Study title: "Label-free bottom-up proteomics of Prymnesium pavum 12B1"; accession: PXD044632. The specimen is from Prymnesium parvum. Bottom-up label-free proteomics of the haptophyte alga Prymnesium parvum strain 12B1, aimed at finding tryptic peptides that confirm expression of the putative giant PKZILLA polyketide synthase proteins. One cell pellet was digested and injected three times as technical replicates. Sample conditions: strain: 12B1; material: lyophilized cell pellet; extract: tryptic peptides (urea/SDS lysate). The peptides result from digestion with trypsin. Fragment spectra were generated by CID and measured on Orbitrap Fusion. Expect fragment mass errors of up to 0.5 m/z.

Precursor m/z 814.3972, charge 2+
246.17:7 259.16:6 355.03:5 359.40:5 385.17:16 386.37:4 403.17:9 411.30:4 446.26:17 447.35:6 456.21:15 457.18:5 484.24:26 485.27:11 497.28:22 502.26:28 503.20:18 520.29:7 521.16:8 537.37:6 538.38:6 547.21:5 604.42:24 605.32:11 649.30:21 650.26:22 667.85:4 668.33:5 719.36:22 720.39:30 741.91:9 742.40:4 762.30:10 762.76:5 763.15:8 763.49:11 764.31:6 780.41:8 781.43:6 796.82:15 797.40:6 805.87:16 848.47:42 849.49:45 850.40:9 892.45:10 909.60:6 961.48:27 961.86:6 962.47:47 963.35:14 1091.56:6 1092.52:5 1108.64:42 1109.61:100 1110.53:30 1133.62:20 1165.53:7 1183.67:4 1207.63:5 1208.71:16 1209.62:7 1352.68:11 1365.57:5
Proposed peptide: EFGSVFLEDGTSLAR (near certain)
Mods: none | Error: -5.6 ppm | Organism: Prymnesium parvum | Neutral mass: 1626.780 Da
Ions assigned: 246.17 (y2), 259.16 (b2-H2O), 359.40 (y3), 403.17 (b4-H2O), 446.26 (y4), 447.35 (y4 13C), 502.26 (b5-H2O), 520.29 (b5), 547.21 (y5), 604.42 (y6), 605.32 (y6 13C), 649.30 (b6-H2O), 650.26 (b6-NH3), 719.36 (y7), 780.41 (b7), 848.47 (y8), 909.60 (b8), 961.48 (y9), 1091.56 (y10-NH3), 1108.64 (y10), 1165.53 (b11-NH3), 1207.63 (y11)